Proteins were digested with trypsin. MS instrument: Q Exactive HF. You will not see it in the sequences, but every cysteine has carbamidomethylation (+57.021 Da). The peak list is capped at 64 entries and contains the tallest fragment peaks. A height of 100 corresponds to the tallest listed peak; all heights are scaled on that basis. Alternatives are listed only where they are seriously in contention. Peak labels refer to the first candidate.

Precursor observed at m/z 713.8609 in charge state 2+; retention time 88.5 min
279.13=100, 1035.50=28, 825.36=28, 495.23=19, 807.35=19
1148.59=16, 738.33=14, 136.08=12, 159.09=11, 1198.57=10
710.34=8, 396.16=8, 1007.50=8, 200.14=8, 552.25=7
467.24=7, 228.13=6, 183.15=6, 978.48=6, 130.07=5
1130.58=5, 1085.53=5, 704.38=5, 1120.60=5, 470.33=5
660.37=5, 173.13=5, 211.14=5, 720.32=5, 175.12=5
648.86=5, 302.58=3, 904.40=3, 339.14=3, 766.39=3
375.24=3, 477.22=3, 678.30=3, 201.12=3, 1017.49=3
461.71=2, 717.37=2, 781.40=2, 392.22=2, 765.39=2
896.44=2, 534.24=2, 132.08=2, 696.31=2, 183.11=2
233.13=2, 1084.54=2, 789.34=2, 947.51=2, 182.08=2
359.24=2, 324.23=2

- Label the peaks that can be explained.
  y2 279.13
b11 1035.50
b9 825.36
b6 495.23
b9-H2O 807.35
b12 1148.59
b8 738.33
imm(Y) 136.08
imm(W) 159.09
a8 710.34
b5 396.16
a11 1007.50
b7 552.25
a6 467.24
internal PI-CO 183.15
b12-H2O 1130.58
a12 1120.60
internal PI 211.14
b8-H2O 720.32
b10-H2O 904.40
b4 339.14
b6-H2O 477.22
b11-H2O 1017.49
b10(2+) 461.71
y3 392.22
b7-H2O 534.24
y1 182.08
internal PII 324.23

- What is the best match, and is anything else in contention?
  SGGHGVGWSPIIPY [almost certain, 99%]

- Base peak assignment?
  m/z 279.13 is y2: the last 2 residues (PY), charge 1+.

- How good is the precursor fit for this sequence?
  The calculated m/z is 713.8593, so the error is +2.2 ppm.

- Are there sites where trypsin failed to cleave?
  No missed sites.